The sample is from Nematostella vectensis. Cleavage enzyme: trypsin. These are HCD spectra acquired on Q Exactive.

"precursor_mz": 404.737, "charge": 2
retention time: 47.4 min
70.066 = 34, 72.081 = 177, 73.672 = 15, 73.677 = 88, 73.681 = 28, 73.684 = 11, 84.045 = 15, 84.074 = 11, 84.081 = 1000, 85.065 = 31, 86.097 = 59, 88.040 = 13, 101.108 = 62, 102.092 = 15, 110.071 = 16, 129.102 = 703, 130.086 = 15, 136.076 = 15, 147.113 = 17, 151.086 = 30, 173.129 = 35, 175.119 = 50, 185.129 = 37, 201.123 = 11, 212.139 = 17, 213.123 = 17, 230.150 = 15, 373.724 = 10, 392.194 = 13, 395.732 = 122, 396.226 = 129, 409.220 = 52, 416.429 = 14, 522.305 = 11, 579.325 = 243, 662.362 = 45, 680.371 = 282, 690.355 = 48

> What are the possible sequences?
#1 KTGLSFR	confident

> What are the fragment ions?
{"immonium K-NH3": 84.08, "y6": 680.37, "y5": 579.33, "precursor-NH3++": 396.23, "precursor-H2O++": 395.73, "a1": 101.11, "immonium L/I": 86.10, "y3": 409.22, "y1": 175.12, "y6-H2O": 662.36, "b2-NH3": 213.12, "b2-H2O": 212.14, "b2": 230.15, "y3-NH3": 392.19, "y4": 522.31}